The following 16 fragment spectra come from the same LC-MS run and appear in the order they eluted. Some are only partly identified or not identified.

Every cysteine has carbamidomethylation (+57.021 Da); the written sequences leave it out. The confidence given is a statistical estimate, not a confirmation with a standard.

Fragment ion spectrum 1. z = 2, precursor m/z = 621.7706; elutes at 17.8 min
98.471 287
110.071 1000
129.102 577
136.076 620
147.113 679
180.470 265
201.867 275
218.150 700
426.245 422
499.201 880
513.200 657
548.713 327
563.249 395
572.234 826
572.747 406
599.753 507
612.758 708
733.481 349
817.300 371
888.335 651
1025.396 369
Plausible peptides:
1. VSYNTDDAHAK plus a sodium ion in place of a proton (+21.982 Da), site not determined - 90%
Peak labels: 147.113: y1 | 218.150: y2 | 426.245: y4 | 563.249: y5 | 572.234: y10++ | 817.300: b7 | 888.335: b8 | 1025.396: b9 | 513.200: b9++ | 548.713: b10++ | 129.102: y1-H2O | 612.758: parent-H2O++ | 110.071: immonium H | 136.076: immonium Y

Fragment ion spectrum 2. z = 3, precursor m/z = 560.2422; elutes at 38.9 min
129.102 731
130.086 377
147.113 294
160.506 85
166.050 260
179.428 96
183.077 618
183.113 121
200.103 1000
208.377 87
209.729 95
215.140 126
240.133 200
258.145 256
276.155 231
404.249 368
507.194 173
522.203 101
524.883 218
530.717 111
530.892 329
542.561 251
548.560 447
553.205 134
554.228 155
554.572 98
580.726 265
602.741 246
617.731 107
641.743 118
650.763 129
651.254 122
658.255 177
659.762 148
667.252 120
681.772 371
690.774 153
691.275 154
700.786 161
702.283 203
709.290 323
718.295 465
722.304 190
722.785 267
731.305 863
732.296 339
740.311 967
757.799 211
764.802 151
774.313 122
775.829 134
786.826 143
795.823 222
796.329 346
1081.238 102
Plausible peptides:
1. AQVEETTSEFDKEK plus a calcium ion in place of two protons (+37.947 Da), site not determined - 40%
2. anything else - 60%
Peak labels: 147.113: y1 | 276.155: y2 | 404.249: y3 | 690.774: y11++ | 740.311: y12++ | 200.103: b2 | 702.283: b12++ | 129.102: y1-H2O | 130.086: y1-NH3 | 258.145: y2-H2O | 681.772: y11-H2O++ | 731.305: y12-H2O++ | 795.823: y13-NH3++ | 183.077: b2-NH3 | 757.799: b13-H2O++ | 691.275: y11++ isotope | 796.329: y13-NH3++ isotope

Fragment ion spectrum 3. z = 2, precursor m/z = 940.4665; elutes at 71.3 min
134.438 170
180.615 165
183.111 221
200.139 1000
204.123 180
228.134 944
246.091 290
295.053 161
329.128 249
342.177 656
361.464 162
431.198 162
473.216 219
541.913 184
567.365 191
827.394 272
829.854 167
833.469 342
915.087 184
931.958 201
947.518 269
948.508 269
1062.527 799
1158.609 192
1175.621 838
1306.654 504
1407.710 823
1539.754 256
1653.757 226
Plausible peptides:
1. NINMTMINN(deam)TNTELKK - 50%
2. NINMTMIN(deam)NTNTELKK - 50%
The doubt is over which residue is modified.
Peak labels, assuming the first: 833.469: y7 | 948.508: y8 | 1062.527: y9 | 1175.621: y10 | 1306.654: y11 | 1407.710: y12 | 228.134: b2 | 342.177: b3 | 473.216: b4 | 1158.609: y10-NH3 | 200.139: a2 | 931.958: parent-NH3++ | 246.091: internal NM

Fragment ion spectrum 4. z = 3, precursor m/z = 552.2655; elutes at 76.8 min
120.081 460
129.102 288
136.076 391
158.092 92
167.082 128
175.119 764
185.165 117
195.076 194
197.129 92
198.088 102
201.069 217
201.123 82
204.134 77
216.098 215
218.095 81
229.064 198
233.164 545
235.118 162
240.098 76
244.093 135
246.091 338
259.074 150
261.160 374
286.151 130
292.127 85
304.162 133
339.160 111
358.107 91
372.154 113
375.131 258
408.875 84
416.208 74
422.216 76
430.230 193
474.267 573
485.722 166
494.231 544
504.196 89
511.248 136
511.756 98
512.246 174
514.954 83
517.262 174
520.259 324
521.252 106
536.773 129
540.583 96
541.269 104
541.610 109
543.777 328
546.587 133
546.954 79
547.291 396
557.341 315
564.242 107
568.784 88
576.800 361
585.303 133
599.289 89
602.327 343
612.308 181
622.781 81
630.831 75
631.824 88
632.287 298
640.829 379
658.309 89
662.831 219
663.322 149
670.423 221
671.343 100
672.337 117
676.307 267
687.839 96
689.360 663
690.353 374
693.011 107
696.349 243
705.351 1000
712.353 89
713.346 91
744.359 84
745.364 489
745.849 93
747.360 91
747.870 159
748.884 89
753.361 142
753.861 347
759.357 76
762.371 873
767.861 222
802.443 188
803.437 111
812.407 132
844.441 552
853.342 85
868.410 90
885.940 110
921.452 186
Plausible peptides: no peptide assigned

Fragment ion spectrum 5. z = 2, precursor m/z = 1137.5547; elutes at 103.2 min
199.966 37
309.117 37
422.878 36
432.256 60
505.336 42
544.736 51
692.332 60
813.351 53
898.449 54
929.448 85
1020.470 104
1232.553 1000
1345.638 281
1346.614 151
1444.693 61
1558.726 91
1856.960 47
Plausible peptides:
1. IQGGSSWNVIPDQAEMEGTVR - 90%
Chemical formula: C96H152N28O34S
Calculated monoisotopic mass: 2273.0746 Da
Precursor error: +8.9 ppm
Cleavages seen: 7 of 20
Peak labels: 432.256: y4 | 692.332: y6 | 1020.470: y9 | 1232.553: y11 | 1345.638: y12 | 1444.693: y13 | 1558.726: y14 | 929.448: b9 | 813.351: b8-NH3

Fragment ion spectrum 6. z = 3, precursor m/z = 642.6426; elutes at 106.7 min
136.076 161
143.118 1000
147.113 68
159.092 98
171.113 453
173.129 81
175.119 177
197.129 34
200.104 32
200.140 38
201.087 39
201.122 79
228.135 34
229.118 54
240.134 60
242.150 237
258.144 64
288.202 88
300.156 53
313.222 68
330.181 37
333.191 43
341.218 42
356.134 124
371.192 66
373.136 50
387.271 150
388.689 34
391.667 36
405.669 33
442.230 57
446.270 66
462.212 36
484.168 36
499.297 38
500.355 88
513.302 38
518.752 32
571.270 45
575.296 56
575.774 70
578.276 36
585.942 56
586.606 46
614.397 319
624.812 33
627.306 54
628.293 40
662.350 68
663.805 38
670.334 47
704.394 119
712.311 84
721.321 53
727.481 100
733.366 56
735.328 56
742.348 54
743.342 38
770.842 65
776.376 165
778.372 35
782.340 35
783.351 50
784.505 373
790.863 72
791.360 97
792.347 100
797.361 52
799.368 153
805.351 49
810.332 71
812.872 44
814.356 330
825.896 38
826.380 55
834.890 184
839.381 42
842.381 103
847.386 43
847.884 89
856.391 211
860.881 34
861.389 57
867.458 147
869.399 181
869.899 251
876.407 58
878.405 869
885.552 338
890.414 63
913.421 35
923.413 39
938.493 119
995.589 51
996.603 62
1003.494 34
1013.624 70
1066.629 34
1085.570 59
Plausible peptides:
1. GLSANTEVIINPTMNWK with a calcium ion in place of two protons (+37.947 Da) (unlocalised) - 90%
Peak labels: 147.113: y1 | 333.191: y2 | 578.276: y4 | 776.376: y6 | 388.689: y6++ | 890.414: y7 | 1003.494: y8 | 742.348: y12++ | 799.368: y13++ | 834.890: y14++ | 878.405: y15++ | 585.942: y15+++ | 171.113: b2 | 258.144: b3 | 810.332: b8 | 923.413: b9 | 790.863: y13-NH3++ | 826.380: y14-NH3++ | 869.399: y15-H2O++ | 869.899: y15-NH3++ | 240.134: b3-H2O | 143.118: a2 | 341.218: internal IIN | 159.092: immonium W | 791.360: y13-NH3++ isotope

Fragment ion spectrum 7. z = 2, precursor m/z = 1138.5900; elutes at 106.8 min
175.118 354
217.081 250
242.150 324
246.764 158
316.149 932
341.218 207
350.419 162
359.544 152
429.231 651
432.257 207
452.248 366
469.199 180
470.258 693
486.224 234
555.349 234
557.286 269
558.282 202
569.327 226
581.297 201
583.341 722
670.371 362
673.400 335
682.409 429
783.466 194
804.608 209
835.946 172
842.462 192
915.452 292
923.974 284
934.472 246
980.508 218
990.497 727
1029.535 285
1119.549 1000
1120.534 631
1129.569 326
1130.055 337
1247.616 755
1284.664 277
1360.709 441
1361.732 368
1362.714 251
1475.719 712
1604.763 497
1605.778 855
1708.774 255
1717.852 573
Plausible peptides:
1. TDVLQLEDLKEGMELQGTVR isolated at M+2 - 99%
Chemical formula: C96H164N26O35S
Calculated monoisotopic mass: 2273.1573 Da
Cleavages seen: 13 of 19
Peak labels: 175.118: y1 | 432.257: y4 | 673.400: y6 | 990.497: y9 | 1119.549: y10 | 1247.616: y11 | 1360.709: y12 | 1475.719: y13 | 1604.763: y14 | 1717.852: y15 | 1029.535: y18++ | 217.081: b2 | 316.149: b3 | 429.231: b4 | 557.286: b5 | 670.371: b6 | 1284.664: b11 | 915.452: y8-H2O | 242.150: internal LQ | 341.218: internal VLQ | 1605.778: y14 isotope

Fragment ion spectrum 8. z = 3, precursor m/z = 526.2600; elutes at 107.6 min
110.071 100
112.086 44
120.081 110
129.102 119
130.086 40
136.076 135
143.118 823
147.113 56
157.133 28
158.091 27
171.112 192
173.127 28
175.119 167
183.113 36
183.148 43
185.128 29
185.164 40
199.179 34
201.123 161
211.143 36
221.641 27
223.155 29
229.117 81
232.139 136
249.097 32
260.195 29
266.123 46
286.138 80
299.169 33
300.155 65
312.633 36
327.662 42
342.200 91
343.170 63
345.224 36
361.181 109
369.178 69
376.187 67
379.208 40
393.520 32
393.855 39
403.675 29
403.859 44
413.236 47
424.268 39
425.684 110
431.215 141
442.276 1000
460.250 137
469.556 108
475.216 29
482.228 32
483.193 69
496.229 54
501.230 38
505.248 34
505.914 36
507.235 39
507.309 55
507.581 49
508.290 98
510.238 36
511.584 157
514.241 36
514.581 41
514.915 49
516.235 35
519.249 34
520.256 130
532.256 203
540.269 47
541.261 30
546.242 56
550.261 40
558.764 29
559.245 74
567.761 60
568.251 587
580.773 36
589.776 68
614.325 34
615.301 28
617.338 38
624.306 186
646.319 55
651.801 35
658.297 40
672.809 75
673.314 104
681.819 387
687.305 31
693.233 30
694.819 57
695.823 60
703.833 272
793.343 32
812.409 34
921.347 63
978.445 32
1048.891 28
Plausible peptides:
1. GIDLSQIPTGDPLGR and a calcium ion in place of two protons (+37.947 Da), position not fixed by the fragments - 90%
Peak labels: 175.119: y1 | 232.139: y2 | 345.224: y3 | 442.276: y4 | 221.641: y4++ | 425.684: y8++ | 482.228: y9++ | 589.776: y11++ | 646.319: y12++ | 431.215: y12+++ | 703.833: y13++ | 469.556: y13+++ | 171.112: b2 | 286.138: b3 | 158.091: y1-NH3 | 424.268: y4-H2O | 580.773: y11-H2O++ | 694.819: y13-H2O++ | 143.118: a2 | 520.256: parent-H2O+++ | 342.200: internal IDL | 112.086: immonium R-NH3

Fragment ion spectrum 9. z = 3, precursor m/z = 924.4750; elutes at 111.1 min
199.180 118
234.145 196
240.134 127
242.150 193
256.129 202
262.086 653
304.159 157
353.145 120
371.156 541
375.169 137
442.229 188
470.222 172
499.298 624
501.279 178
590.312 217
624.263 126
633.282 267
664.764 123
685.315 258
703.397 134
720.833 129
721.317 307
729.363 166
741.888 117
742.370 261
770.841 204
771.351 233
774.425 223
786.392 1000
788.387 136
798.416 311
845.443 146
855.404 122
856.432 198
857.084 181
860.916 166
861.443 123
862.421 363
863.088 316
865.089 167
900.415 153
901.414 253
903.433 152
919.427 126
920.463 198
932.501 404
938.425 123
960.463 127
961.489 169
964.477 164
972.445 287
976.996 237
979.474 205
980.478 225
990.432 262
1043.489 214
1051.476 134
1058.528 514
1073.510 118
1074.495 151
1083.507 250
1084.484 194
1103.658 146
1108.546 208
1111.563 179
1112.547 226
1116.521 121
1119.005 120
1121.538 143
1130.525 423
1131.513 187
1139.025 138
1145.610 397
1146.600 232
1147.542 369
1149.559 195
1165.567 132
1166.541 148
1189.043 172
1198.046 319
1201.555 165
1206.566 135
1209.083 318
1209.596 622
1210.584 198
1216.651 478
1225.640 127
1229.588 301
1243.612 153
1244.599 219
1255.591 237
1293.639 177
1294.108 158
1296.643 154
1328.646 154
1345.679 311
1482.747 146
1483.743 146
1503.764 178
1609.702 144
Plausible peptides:
1. LAPASDVYIEDLHEAGGVSAALNELSK isolated at M+2 - 99%
Chemical formula: C121H193N31O43
Calculated monoisotopic mass: 2768.3869 Da
Cleavages seen: 18 of 26
Peak labels: 234.145: y2 | 590.312: y5 | 703.397: y6 | 774.425: y7 | 932.501: y9 | 1145.610: y12 | 1216.651: y13 | 1345.679: y14 | 1482.747: y15 | 741.888: y15++ | 798.416: y16++ | 920.463: y18++ | 976.996: y19++ | 1058.528: y20++ | 1165.567: y22++ | 1209.083: y23++ | 1244.599: y24++ | 862.421: y25+++ | 1328.646: y26++ | 860.916: b17-H2O++ | 240.134: internal APA | 256.129: internal PAS | 371.156: internal PASD | 470.222: internal PASDV | 633.282: internal PASDVY | 1483.743: y15 isotope

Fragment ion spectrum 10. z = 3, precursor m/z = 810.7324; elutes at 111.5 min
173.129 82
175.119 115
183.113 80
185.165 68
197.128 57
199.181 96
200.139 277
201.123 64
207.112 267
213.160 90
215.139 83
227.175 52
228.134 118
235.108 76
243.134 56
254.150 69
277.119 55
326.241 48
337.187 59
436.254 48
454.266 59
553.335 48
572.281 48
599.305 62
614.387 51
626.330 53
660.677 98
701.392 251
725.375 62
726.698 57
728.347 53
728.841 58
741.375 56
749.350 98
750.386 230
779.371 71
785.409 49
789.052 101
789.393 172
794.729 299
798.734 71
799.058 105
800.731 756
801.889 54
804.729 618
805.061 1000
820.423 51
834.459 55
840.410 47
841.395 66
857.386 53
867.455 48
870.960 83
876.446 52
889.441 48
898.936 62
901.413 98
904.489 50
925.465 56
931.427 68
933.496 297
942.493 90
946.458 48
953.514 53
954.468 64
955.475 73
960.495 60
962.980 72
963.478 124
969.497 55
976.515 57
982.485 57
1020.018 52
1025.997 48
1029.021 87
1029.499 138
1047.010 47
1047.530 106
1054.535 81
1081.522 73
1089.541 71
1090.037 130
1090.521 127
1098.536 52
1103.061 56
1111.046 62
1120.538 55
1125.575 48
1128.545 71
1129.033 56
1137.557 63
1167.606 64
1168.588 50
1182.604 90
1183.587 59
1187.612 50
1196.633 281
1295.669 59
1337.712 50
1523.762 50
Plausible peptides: unidentified

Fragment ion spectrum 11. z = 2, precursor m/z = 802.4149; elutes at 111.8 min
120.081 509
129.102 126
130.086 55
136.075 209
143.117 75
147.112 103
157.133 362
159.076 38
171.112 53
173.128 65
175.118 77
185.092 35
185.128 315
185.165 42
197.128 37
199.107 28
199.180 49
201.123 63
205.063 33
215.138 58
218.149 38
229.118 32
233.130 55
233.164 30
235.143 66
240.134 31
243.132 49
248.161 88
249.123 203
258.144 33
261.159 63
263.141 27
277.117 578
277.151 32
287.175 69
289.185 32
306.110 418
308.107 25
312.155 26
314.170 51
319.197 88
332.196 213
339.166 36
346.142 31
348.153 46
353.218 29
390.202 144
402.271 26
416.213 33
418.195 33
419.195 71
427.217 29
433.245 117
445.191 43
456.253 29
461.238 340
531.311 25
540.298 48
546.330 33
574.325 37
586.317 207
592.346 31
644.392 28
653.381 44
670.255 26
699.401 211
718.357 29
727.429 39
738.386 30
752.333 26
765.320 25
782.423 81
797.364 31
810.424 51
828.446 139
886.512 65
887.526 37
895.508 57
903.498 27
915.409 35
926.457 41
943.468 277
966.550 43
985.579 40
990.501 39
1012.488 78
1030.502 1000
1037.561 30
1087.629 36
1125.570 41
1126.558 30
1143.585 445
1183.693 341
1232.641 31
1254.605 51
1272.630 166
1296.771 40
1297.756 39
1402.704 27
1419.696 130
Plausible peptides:
1. AIFEISDEIN(-nh3)GLATK - 70%
2. anything else - 30%
Peak labels: 147.112: y1 | 248.161: y2 | 319.197: y3 | 586.317: y6 | 699.401: y7 | 828.446: y8 | 943.468: y9 | 1030.502: y10 | 1143.585: y11 | 1272.630: y12 | 1419.696: y13 | 185.128: b2 | 332.196: b3 | 461.238: b4 | 574.325: b5 | 129.102: y1-H2O | 130.086: y1-NH3 | 1012.488: y10-H2O | 1125.570: y11-H2O | 1126.558: y11-NH3 | 157.133: a2 | 433.245: a4 | 546.330: a5 | 143.117: internal GL-CO | 171.112: internal GL | 173.128: internal IS-CO | 201.123: internal IS | 215.138: internal EI-CO | 233.164: internal IF-CO | 243.132: internal EI | 249.123: internal FE-CO | 261.159: internal IF | 277.117: internal FE | 339.166: internal N(-nh3)GLA | 390.202: internal IFE | 445.191: internal EISD | 120.081: immonium F

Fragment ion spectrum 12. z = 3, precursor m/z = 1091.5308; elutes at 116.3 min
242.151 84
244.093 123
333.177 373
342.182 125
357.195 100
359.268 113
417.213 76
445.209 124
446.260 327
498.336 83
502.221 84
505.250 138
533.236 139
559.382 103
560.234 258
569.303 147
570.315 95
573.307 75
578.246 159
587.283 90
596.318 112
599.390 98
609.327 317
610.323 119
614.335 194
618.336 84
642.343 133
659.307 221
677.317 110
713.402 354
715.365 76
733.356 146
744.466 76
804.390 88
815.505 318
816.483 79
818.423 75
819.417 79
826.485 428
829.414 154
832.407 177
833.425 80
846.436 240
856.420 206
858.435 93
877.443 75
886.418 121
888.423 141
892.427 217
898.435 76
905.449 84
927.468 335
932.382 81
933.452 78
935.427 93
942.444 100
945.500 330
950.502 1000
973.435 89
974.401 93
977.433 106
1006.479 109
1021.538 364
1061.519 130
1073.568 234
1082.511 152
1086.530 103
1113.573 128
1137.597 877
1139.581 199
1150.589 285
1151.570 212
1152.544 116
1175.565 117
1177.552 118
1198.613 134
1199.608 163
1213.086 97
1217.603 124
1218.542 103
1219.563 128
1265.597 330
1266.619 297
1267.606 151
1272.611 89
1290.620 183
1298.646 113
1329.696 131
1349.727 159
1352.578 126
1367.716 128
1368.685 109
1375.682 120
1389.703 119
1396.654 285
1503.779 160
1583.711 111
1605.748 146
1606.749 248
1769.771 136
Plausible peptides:
1. DVFDTVPMKGTVVIGEGEMDEAPMLYIGEK isolated at M+2 - 90%
Chemical formula: C144H228N32O48S3
Calculated monoisotopic mass: 3269.5546 Da
Cleavages seen: 12 of 29
Peak labels: 333.177: y3 | 446.260: y4 | 609.327: y5 | 950.502: y8 | 1021.538: y9 | 1150.589: y10 | 1265.597: y11 | 1396.654: y12 | 578.246: b5 | 677.317: b6 | 1290.620: b12 | 1389.703: b13 | 1082.511: y20-NH3++ | 560.234: b5-H2O | 659.307: b6-H2O | 587.283: b11-H2O++ | 1272.611: b12-H2O | 1152.544: b22-NH3++ | 244.093: internal GEG | 342.182: internal PML | 357.195: internal PMK | 505.250: internal PMLY | 614.335: internal PMKGTV | 618.336: internal PMLYI

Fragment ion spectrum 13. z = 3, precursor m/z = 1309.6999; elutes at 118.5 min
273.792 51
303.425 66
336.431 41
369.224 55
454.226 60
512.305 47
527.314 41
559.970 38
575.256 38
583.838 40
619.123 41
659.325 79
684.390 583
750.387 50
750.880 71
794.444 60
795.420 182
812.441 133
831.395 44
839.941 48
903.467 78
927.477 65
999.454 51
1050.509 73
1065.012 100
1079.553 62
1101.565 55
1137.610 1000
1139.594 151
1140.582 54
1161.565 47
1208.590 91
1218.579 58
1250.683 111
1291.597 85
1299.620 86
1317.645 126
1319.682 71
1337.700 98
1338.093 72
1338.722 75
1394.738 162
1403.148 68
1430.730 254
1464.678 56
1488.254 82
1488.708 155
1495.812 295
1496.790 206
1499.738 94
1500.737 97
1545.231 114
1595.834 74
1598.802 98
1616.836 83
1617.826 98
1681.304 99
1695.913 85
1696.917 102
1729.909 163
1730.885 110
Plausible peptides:
1. ASTFVLHFNNSVISVIDNGTLTVTGSIPLDQPPETIK isolated at M+2 - 75%
2. ASTFVLHFNNSVISVIDN(deam)GTLTVTGSIPLDQPPETIK isolated at M+1 - 10%
Either deamidation, or the instrument picked a heavier isotope.
Peak labels, assuming the first: 684.390: y6 | 812.441: y7 | 927.477: y8 | 1137.610: y10 | 1250.683: y11 | 1337.700: y12 | 1394.738: y13 | 1495.812: y14 | 1695.913: y16 | 903.467: b8 | 1218.579: b11 | 1317.645: b12 | 659.325: b12++ | 1430.730: b13 | 1616.836: b15 | 1729.909: b16 | 794.444: y7-H2O | 795.420: y7-NH3 | 839.941: y16-NH3++ | 1299.620: b12-H2O | 1499.738: b14-H2O | 1500.737: b14-NH3 | 750.387: b14-H2O++ | 750.880: b14-NH3++ | 1598.802: b15-H2O | 1050.509: b20-NH3++ | 454.226: internal PLDQ | 1617.826: b15 isotope | 1696.917: y16 isotope

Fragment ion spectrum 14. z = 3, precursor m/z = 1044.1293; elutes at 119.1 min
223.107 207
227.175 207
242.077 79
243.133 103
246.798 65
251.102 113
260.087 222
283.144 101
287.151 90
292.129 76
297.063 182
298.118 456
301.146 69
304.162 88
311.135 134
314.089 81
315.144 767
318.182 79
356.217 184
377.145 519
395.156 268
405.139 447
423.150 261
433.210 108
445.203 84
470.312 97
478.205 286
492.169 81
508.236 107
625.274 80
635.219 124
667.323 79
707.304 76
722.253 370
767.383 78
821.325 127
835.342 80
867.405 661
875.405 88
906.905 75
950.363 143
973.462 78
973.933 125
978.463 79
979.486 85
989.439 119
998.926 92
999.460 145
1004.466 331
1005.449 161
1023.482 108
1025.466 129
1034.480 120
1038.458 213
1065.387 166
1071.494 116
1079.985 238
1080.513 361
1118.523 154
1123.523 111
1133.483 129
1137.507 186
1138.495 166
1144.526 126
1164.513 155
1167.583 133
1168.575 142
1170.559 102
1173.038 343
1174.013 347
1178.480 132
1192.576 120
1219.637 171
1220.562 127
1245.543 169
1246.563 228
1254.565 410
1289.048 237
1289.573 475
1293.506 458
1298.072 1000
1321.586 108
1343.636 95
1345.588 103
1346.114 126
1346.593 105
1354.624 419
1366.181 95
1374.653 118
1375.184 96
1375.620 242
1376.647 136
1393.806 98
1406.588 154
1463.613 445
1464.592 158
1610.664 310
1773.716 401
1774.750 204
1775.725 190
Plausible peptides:
1. GDSYISYADYAIAVLDELEHPSHQNER + a calcium ion in place of two protons (+37.947 Da) (site open) - 40%
2. anything else - 60%
Peak labels: 304.162: y2 | 867.405: y7 | 1004.466: y8 | 1375.620: y11 | 1079.985: y18++ | 1137.507: y19++ | 1173.038: y20++ | 1254.565: y21++ | 1298.072: y22++ | 1354.624: y23++ | 260.087: b3 | 423.150: b4 | 1071.494: y18-NH3++ | 1164.513: y20-NH3++ | 1245.543: y21-H2O++ | 1289.048: y22-H2O++ | 1289.573: y22-NH3++ | 1345.588: y23-H2O++ | 1346.114: y23-NH3++ | 242.077: b3-H2O | 405.139: b4-H2O | 395.156: a4 | 1038.458: parent-NH3+++

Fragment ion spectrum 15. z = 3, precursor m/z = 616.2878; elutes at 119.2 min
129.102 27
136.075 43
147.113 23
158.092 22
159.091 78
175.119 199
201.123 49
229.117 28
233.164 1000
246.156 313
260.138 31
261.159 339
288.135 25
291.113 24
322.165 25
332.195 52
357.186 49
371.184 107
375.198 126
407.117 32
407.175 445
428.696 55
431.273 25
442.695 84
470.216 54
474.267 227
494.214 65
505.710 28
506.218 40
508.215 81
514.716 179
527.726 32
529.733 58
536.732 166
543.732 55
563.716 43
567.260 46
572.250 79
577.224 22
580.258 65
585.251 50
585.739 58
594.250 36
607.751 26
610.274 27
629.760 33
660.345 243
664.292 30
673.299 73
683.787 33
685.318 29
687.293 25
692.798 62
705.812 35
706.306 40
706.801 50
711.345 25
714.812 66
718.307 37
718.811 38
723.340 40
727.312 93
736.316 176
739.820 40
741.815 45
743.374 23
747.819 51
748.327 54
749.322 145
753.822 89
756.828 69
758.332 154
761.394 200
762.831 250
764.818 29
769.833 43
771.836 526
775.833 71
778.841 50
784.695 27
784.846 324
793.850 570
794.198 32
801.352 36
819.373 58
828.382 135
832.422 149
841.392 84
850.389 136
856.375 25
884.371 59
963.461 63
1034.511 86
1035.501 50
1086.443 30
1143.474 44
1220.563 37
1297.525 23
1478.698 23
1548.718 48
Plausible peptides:
1. FLASGIADAMATWVEAR with a calcium ion in place of two protons (+37.947 Da); the site is not settled - 90%
Peak labels: 175.119: y1 | 246.156: y2 | 375.198: y3 | 474.267: y4 | 660.345: y5 | 761.394: y6 | 832.422: y7 | 963.461: y8 | 1034.511: y9 | 594.250: y10++ | 629.760: y11++ | 714.812: y13++ | 758.332: y14++ | 793.850: y15++ | 850.389: y16++ | 567.260: y16+++ | 261.159: b2 | 332.195: b3 | 884.371: b9 | 1086.443: b11 | 158.092: y1-NH3 | 357.186: y3-H2O | 322.165: y5-NH3++ | 743.374: y6-H2O | 585.739: y10-NH3++ | 705.812: y13-H2O++ | 706.306: y13-NH3++ | 749.322: y14-H2O++ | 784.846: y15-H2O++ | 841.392: y16-H2O++ | 233.164: a2 | 610.274: parent-H2O+++ | 201.123: internal VE-CO | 229.117: internal VE | 260.138: internal TW-CO | 288.135: internal TW | 159.091: immonium W

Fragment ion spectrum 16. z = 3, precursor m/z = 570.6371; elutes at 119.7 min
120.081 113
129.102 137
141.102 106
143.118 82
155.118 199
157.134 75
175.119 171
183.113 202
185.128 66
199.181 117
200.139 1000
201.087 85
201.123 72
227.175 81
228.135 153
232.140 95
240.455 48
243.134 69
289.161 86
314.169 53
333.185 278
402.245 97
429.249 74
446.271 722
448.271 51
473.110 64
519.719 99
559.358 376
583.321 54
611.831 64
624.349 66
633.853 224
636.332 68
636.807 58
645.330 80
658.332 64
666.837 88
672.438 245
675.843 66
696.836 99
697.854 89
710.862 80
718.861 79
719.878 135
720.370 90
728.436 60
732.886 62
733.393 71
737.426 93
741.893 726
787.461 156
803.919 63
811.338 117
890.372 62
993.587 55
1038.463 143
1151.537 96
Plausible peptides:
1. NITDTATALDLILTGR with a sodium ion in place of a proton (+21.982 Da); the site is not settled - 90%
Peak labels: 175.119: y1 | 232.140: y2 | 333.185: y3 | 446.271: y4 | 559.358: y5 | 672.438: y6 | 993.587: y9 | 583.321: y11++ | 633.853: y12++ | 741.893: y14++ | 228.135: b2 | 1038.463: b10 | 1151.537: b11 | 429.249: y4-NH3 | 732.886: y14-H2O++ | 733.393: y14-NH3++ | 200.139: a2 | 157.134: internal AL-CO | 185.128: internal AL | 199.181: internal LI-CO | 227.175: internal LI

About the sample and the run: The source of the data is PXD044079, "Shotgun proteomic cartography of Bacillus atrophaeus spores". Biological source: Bacillus atrophaeus ATCC 9372. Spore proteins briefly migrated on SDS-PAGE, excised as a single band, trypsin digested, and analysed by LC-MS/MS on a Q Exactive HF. Experimental condition: strain: ATCC 9372; material: spores; extract: SDS-PAGE single band, trypsin digest. Proteolysis: trypsin. These spectra were measured on Q Exactive HF.